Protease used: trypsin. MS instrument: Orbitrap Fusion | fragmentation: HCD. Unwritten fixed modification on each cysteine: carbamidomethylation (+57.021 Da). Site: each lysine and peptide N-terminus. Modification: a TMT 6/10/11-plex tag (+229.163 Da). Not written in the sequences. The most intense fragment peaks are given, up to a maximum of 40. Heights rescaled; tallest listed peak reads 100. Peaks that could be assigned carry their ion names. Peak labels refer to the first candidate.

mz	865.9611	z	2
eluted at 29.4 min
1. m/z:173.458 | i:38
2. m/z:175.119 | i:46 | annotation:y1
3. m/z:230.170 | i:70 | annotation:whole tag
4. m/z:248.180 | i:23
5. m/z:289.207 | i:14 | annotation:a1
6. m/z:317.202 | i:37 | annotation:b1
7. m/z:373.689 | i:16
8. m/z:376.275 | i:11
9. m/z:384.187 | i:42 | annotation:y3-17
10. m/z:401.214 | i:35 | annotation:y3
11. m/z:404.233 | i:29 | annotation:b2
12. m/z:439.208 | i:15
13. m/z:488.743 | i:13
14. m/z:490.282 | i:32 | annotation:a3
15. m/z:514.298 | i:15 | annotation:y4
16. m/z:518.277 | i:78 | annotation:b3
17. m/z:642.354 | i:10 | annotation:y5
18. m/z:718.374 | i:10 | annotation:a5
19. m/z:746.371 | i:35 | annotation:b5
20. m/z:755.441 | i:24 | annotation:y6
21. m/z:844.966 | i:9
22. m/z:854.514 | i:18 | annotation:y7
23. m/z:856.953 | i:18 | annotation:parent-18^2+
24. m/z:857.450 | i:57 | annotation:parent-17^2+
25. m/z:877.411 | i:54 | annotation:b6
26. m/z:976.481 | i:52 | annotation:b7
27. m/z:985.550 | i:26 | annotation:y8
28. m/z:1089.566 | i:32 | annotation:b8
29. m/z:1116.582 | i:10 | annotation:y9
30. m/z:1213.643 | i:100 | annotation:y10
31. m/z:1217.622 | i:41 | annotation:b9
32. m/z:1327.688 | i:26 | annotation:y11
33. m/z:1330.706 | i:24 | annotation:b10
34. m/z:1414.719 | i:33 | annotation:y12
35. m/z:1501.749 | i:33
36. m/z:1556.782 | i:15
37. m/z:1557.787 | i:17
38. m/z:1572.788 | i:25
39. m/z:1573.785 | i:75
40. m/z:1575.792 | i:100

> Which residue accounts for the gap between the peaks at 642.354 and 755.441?
Taking the difference yields 113.087, in agreement with leucine or isoleucine (L/I), residue mass 113.084.

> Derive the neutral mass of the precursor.
1729.908 Da, calculated as (m/z − 1.00728) × 2.

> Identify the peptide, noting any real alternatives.
SSNPMMVLQLPER - 99%

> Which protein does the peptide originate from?
mRNA export factor RAE1 (RAE1, P78406), residues 160 to 172.

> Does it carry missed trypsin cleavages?
It has none.

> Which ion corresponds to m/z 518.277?
The peak at m/z 518.277 is b3: the first 3 residues (SSN), charge 1+.

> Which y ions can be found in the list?
y1, y3, y4, y5, y6, y7, y8, y9, y10, y11 and y12.